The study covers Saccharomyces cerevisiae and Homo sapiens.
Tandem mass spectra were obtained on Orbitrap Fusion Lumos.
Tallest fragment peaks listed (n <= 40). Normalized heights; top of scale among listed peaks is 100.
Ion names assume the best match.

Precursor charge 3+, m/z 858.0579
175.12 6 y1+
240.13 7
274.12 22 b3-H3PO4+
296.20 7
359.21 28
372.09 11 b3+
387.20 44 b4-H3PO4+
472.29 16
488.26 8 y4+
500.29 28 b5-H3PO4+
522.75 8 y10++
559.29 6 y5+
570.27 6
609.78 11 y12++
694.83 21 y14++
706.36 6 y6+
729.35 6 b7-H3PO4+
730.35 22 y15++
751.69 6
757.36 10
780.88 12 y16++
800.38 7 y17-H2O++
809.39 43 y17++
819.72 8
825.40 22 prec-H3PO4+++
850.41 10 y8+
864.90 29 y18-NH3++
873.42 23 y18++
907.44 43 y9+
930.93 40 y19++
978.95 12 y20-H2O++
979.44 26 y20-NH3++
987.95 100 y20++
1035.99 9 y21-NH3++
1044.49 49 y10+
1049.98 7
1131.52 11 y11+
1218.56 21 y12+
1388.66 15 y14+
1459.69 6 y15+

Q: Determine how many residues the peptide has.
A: 25 residues long.

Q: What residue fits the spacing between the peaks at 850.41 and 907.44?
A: The interval measures 57.03 and matches glycine (G), residue mass 57.02.

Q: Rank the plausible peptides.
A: FGS[Phospho]LINDQGTAGLSSHGGSFAAQNR
P(correct): 99%
Other candidates: none found

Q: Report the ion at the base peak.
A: The ion y20++ gives the peak at m/z 987.95; it corresponds to the last 20 residues (NDQGTAGLSSHGGSFAAQNR), charge 2+.

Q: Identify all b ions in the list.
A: b3.

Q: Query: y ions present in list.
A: y1, y4, y5, y6, y8, y9, y10, y11, y12, y14, y15, y16, y17, y18, y19 and y20.

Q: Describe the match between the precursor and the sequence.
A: The calculated m/z is 858.0574, so the error is +0.6 ppm.